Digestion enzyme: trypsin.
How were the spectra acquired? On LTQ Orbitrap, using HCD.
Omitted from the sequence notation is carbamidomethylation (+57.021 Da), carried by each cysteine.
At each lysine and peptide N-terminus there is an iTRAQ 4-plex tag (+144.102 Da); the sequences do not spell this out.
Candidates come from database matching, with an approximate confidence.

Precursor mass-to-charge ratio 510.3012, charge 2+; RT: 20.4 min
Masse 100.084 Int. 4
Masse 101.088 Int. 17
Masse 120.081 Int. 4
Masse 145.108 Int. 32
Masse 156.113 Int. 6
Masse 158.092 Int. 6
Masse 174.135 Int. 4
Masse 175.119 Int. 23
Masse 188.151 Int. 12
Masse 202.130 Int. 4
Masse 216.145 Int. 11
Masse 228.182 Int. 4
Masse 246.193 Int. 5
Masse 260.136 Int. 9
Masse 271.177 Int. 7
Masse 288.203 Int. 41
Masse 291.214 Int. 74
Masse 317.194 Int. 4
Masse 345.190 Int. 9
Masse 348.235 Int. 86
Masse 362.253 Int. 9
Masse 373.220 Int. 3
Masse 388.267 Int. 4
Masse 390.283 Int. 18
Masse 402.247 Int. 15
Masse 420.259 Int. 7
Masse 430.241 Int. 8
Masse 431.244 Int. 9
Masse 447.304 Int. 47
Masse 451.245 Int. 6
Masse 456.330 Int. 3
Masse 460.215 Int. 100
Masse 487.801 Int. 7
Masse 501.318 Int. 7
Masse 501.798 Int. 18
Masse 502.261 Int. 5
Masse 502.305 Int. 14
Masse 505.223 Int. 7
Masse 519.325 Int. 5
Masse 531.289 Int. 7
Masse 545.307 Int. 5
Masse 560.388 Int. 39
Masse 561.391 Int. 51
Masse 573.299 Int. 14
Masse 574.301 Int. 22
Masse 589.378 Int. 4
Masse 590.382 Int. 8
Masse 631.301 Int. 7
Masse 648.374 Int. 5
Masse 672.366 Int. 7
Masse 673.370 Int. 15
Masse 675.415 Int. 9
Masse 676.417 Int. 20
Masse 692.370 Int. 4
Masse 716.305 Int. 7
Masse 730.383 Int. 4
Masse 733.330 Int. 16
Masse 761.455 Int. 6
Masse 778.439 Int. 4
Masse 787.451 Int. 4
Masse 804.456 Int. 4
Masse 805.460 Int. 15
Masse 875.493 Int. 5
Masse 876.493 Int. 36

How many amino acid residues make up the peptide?
The peptide is 7 residues long.

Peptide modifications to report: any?
No, nothing to report.

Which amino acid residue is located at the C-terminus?
K = lysine.

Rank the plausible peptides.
{"AEDLVGK": "99%"}

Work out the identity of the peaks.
[(460.22, "b3"), (348.24, "y2"), (291.21, "y1"), (447.30, "y3"), (560.39, "y4"), (145.11, "whole tag"), (573.30, "b4"), (188.15, "a1"), (216.15, "b1"), (345.19, "b2"), (675.42, "y5"), (672.37, "b5"), (545.31, "a4"), (804.46, "y6"), (317.19, "a2")]

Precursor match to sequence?
The calculated m/z equals 510.3024; accordingly, the error equals -2.3 ppm.